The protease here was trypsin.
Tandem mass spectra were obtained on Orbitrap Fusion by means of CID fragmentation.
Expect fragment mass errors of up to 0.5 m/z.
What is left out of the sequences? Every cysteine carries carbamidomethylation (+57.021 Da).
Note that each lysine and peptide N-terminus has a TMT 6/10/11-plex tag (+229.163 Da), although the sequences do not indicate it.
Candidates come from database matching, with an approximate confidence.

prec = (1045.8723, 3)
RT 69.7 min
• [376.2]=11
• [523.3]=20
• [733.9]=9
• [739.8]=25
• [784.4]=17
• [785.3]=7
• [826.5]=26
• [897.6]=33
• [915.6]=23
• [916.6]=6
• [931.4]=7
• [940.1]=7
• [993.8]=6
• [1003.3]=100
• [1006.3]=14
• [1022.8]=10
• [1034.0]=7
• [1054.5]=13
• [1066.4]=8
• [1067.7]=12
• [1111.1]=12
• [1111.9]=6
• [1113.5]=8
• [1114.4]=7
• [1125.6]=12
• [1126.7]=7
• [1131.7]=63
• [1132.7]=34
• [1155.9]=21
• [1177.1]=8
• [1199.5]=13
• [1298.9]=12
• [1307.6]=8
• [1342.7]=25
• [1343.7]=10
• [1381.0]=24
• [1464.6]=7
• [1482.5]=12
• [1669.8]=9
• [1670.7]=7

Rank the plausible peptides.
#1 SIQLLMSEPNPDDPLMADISSEFK	99%

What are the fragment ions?
mz,ion
376.2,y_1
523.3,y_2
826.5,y_5
1054.5,y_7
1125.6,y_8
733.9,y_11++
897.6,y_14++
1003.3,y_16++
1067.7,y_17++
1111.1,y_18++
784.4,b_5
915.6,b_6
1131.7,b_8
1342.7,b_10
1669.8,b_13
1006.3,b_16++
1155.9,b_19++
1199.5,b_20++
1307.6,b_22++
1381.0,b_23++
931.4,b_15-H2O++
785.3,b_5 13C
916.6,b_6 13C
1126.7,y_8 13C
1132.7,b_8 13C
1343.7,b_10 13C
1670.7,b_13 13C

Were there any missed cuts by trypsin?
It has none.

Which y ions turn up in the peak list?
y1, y2, y5, y7, y8, y11, y14, y16, y17 and y18.

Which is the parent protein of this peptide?
Ubiquitin-conjugating enzyme E2 T (UBE2T, Q9NPD8), residues 110 to 133.